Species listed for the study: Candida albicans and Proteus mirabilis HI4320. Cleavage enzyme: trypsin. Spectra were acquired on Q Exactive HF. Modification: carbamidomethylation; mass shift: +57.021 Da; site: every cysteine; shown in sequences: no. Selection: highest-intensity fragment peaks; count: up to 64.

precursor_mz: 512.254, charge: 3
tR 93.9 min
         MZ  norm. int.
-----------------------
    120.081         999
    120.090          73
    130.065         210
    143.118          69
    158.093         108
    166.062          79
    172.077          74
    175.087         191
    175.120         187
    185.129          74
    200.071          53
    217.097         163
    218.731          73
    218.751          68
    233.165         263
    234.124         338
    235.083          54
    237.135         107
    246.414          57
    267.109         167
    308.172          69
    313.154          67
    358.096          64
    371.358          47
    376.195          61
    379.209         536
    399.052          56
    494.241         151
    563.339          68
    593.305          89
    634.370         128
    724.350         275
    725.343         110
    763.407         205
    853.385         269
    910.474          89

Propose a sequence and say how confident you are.
NFIAVHEMVDGFR
Est. probability: 0.99
Close rivals: -

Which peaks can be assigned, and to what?
| m/z | ion |
|---|---|
| 120.08 | immonium F |
| 158.09 | y1-NH3 |
| 175.12 | y1 |
| 185.13 | internal-IA |
| 234.12 | a2 |
| 237.14 | internal-VH |
| 267.11 | internal-HE |
| 308.17 | internal-AVH |
| 379.21 | y3 |
| 494.24 | y4 |
| 593.31 | y5 |
| 724.35 | y6 |
| 853.39 | y7 |